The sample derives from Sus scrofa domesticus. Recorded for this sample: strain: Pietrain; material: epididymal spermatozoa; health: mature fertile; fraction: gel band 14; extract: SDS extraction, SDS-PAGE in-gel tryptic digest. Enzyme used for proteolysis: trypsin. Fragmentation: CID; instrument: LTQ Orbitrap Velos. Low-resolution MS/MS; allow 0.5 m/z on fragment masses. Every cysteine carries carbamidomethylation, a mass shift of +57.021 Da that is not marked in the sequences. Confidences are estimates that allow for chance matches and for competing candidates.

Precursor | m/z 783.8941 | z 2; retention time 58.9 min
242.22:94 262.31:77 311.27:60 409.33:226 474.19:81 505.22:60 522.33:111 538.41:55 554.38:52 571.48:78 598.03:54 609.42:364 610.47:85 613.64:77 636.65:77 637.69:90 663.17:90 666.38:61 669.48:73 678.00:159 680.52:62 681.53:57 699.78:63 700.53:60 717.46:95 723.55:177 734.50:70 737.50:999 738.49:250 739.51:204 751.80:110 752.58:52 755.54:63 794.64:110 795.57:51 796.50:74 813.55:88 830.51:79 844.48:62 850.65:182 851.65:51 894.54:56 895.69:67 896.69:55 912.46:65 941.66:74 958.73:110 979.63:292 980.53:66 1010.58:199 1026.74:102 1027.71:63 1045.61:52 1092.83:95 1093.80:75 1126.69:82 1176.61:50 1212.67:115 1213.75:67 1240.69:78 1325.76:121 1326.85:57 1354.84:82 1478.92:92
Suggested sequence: VLNNM[+15.9949]EIGASLFDK, probability 99%
Modified residues: oxidation on M5
Formula: C68H111N17O23S
Monoisotopic mass: 1565.7759 Da
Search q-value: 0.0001
Protein: Phosphoglycerate kinase 2 (PGK2, Q6RI85)
Location: 247-260
Observed mass: 1565.774 Da
Order not shown by the fragments: D13-K14
Fragment ions: {"y2": 262.31, "y3": 409.33, "y4": 522.33, "y5": 609.42, "y6": 680.52, "y7": 737.50, "y8": 850.65, "y9": 979.63, "y10": 1126.69, "y11": 1240.69, "y12": 1354.84, "y12++": 678.00, "y13++": 734.50, "b6": 717.46, "b7": 830.51, "b10": 1045.61, "b5-NH3": 571.48, "b6-NH3": 700.53, "b7-NH3": 813.55, "b9-NH3": 941.66, "y5 13C": 610.47, "y7 13C": 738.49, "y8 13C": 851.65, "y9 13C": 980.53}